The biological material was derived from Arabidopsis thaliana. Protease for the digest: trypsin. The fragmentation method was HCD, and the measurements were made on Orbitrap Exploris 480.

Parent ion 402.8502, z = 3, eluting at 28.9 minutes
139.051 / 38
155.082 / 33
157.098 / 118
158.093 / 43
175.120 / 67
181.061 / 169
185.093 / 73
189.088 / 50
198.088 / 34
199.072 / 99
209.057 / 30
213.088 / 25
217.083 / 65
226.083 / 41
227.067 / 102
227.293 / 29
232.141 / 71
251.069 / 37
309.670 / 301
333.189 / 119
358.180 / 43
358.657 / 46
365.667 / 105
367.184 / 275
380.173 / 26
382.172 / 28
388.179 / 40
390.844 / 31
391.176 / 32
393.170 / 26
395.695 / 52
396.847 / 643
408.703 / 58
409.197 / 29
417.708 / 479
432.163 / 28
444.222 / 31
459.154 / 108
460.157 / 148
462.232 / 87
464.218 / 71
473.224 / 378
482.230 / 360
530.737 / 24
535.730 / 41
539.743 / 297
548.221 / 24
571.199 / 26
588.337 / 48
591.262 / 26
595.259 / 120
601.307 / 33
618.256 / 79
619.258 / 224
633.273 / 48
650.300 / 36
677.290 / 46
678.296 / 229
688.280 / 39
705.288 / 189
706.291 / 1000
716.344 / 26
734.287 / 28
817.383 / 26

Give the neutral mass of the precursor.
1205.529 Da, the result of (m/z minus 1.00728) times 3.

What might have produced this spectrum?
- QDETDRETGR | secure

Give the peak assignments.
y1: 175.120
y2: 232.141
y3: 333.189
y4: 462.232
y5++: 309.670
y6++: 367.184
y7++: 417.708
y8++: 482.230
y9++: 539.743
y1-NH3: 158.093
y4-H2O: 444.222
y5-NH3: 601.307
y6-H2O++: 358.180
y7-NH3: 817.383
y7-H2O++: 408.703
y7-NH3++: 409.197
y8-H2O++: 473.224
y9-H2O++: 530.737
b2-H2O: 226.083
b2-NH3: 227.067
b5-H2O: 571.199
precursor-H2O+++: 396.847
internal TD-CO: 189.088
internal TD-H2O: 199.072
internal TD: 217.083

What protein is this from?
Phragmoplastin DRP1A (DRP1A, P42697), residues 108 to 117; the same sequence is also encoded elsewhere (other genes: 1).

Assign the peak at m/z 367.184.
m/z 367.184: y6++, the last 6 residues (DRETGR), charge 2+.